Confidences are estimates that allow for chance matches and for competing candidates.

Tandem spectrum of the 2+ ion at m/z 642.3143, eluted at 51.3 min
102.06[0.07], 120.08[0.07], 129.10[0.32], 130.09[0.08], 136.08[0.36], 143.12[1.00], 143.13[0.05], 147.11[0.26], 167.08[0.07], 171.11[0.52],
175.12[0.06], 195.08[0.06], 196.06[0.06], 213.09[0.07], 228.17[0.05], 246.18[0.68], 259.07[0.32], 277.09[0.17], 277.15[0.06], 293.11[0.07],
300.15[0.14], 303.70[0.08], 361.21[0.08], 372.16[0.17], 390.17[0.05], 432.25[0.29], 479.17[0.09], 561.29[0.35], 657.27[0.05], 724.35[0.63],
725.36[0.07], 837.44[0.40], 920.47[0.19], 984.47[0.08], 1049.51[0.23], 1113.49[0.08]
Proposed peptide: AVEM(+15.99)LYEADVK - firm, 99%
Modifications: oxidation on M4; Formula: C56H90N12O20S; Precursor error: +2.0 ppm; Explained intensity: 90%; Precursor neutral mass: 1282.614 Da
Peaks accounted for:
ion	m/z
y1+ +K	147.11
y2+ +V	246.18
y3+ +D	361.21
y4+ +A	432.25
y5+ +E	561.29
y6+ +Y	724.35
y7+ +L	837.44
y8+ +M(+15.99)	984.47
b2+ +AV	171.11
b3+ +E	300.15
y1-H2O+	129.10
y1-NH3+	130.09
y2-H2O+	228.17
y8-CH4SO+	920.47
y9-CH4SO+	1049.51
a2+	143.12
EM(+15.99)-H2O internal	259.07
EM(+15.99) internal	277.09
LY internal	277.15
YE internal	293.11
EM(+15.99)L-H2O internal	372.16
EM(+15.99)L internal	390.17
YEAD internal	479.17
imm(E)	102.06
imm(Y)	136.08

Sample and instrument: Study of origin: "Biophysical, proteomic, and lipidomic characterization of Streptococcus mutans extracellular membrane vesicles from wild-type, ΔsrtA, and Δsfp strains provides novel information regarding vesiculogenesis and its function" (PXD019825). The specimen is from Streptococcus mutans serotype C. Experimental condition: material: cytoplasmic membrane; medium: Terleckyj defined medium; genotype: sfp deletion. Digested with trypsin. Note that the instrument was Q Exactive HF.